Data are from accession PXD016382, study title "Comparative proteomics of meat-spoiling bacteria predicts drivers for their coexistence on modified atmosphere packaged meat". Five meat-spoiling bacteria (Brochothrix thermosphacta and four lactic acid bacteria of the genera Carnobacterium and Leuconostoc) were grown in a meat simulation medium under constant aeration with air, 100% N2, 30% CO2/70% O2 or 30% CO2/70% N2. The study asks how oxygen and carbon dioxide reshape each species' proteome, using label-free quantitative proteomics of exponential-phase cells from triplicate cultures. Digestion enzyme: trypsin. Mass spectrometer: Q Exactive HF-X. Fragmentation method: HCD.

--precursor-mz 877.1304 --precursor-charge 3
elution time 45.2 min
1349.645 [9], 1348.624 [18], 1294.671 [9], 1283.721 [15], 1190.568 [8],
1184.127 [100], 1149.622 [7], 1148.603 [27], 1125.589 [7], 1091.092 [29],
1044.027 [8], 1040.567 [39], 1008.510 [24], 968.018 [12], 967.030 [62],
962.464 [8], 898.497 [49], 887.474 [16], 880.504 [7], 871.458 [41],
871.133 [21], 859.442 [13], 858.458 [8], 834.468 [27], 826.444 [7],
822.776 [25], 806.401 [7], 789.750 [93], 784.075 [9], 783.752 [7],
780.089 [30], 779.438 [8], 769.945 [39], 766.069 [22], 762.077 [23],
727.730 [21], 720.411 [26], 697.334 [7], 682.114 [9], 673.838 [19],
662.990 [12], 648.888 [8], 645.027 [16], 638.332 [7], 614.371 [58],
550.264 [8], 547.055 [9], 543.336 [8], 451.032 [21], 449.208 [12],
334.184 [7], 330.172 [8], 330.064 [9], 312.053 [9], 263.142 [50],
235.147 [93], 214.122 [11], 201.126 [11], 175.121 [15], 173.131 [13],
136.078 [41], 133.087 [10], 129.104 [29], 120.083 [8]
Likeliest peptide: YVADTFHQEVRPISVGTDAPASIR
ID confidence: 99%
Next best: none in contention
Theoretical neutral mass: 2628.3296 Da
Share of listed intensity explained: 73%
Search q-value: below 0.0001
Interpreted peaks:
| m/z | ion |
|---|---|
| 175.121 | y1 +R |
| 543.336 | y5 |
| 614.371 | y6 +A |
| 887.474 | y9 +GTD |
| 1283.721 | y13 |
| 720.411 | y14^2+ +R |
| 769.945 | y15^2+ +V |
| 834.468 | y16^2+ +E |
| 898.497 | y17^2+ +Q |
| 967.030 | y18^2+ +H |
| 1040.567 | y19^2+ +F |
| 1091.092 | y20^2+ +T |
| 1148.603 | y21^2+ +D |
| 766.069 | y21^3+ |
| 1184.127 | y22^2+ +A |
| 789.750 | y22^3+ |
| 822.776 | y23^3+ +V |
| 263.142 | b2 +YV |
| 334.184 | b3 +A |
| 449.208 | b4 +D |
| 550.264 | b5 +T |
| 697.334 | b6 +F |
| 1190.568 | b10 |
| 673.838 | b11^2+ +R |
| 1008.510 | b18^2+ |
| 1044.027 | b19^2+ +A |
| 235.147 | a2 |
| 871.133 | p-18^3+ |
| 871.458 | p-17^3+ |
| 173.131 | int(IS-28) |
| 201.126 | int(IS) |
| 120.083 | imm(F) |
| 136.078 | imm(Y) |